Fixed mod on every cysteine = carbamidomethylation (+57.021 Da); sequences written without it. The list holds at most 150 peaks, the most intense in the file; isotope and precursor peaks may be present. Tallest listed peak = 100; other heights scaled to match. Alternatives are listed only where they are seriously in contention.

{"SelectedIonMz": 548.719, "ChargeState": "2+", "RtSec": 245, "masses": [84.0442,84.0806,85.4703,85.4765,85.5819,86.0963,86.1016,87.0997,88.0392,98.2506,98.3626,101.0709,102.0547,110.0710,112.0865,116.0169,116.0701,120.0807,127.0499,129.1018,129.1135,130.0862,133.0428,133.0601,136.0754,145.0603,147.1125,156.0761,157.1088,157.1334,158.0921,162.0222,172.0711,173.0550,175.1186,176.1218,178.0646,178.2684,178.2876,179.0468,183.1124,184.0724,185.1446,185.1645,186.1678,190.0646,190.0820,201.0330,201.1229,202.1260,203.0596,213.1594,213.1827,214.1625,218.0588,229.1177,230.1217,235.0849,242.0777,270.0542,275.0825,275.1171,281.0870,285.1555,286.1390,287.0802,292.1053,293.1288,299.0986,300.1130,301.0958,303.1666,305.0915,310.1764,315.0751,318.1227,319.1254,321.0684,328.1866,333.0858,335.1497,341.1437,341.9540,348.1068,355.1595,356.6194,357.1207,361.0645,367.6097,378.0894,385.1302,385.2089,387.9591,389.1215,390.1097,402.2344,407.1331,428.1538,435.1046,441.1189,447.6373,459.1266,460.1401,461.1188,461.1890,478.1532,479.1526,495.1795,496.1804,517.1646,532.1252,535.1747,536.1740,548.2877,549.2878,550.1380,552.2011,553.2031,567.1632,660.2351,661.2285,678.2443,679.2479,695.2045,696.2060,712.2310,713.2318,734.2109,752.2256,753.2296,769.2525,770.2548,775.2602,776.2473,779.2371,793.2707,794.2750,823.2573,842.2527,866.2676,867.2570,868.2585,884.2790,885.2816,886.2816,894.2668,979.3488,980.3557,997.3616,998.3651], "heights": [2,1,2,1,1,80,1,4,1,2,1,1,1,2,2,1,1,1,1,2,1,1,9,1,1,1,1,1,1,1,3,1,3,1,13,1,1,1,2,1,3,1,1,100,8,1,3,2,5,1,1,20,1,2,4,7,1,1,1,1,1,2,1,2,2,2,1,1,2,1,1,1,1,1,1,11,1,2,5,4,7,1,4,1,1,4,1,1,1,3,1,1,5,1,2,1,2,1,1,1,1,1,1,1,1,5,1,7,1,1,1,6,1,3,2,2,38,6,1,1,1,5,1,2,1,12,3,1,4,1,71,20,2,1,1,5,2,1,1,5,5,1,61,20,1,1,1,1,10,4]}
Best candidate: VLDGCGCCR
Confidence in the match: high, 99%
Mods: only the fixed ones
Calculated monoisotopic mass: 1095.4260 Da
Share of listed intensity explained: 84%
Backbone bonds with an ion: 8 of 8
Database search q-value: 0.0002
Neutral mass: 1095.423 Da
Peak annotations:
175.1186,y1
335.1497,y2
495.1795,y3
552.2011,y4
712.2310,y5
356.6194,y5 2+
769.2525,y6
385.1302,y6 2+
884.2790,y7
997.3616,y8
213.1594,b2
328.1866,b3
385.2089,b4
157.1088,y1-H2O
158.0921,y1-NH3
318.1227,y2-NH3
478.1532,y3-NH3
535.1747,y4-NH3
695.2045,y5-NH3
348.1068,y5-NH3 2+
752.2256,y6-NH3
866.2676,y7-H2O
867.2570,y7-NH3
979.3488,y8-H2O
310.1764,b3-H2O
185.1645,a2
145.0603,internal DG-CO
173.0550,internal DG
190.0646,internal GC-CO
201.1229,internal LD-CO
218.0588,internal GC
229.1177,internal LD
275.0825,internal GCG
286.1390,internal LDG
321.0684,internal CC
333.0858,internal DGC
378.0894,internal CGC
390.1097,internal DGCG
86.0963,imm. L/I
88.0392,imm. D
112.0865,imm. R-NH3
129.1135,imm. R
133.0428,imm. C(cam)
87.0997,imm. L/I M+1
176.1218,y1 M+1
186.1678,a2 M+1
202.1260,internal LD-CO M+1
214.1625,b2 M+1
230.1217,internal LD M+1
319.1254,y2-NH3 M+1
357.1207,y5 2+ M+1
479.1526,y3-NH3 M+1
496.1804,y3 M+1
536.1740,y4-NH3 M+1
553.2031,y4 M+1
696.2060,y5-NH3 M+1
713.2318,y5 M+1
753.2296,y6-NH3 M+1
770.2548,y6 M+1
868.2585,y7-NH3 M+1
885.2816,y7 M+1
886.2816,y7 M+2
980.3557,y8-H2O M+1
998.3651,y8 M+1

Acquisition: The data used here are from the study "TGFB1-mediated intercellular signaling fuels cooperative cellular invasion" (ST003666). Sample: Homo sapiens. Sample conditions: material: conditioned medium; strain: follower subpopulation. The protease used was trypsin. Fragmentation: HCD; instrument: Thermo Orbitrap Fusion Lumos Tribrid.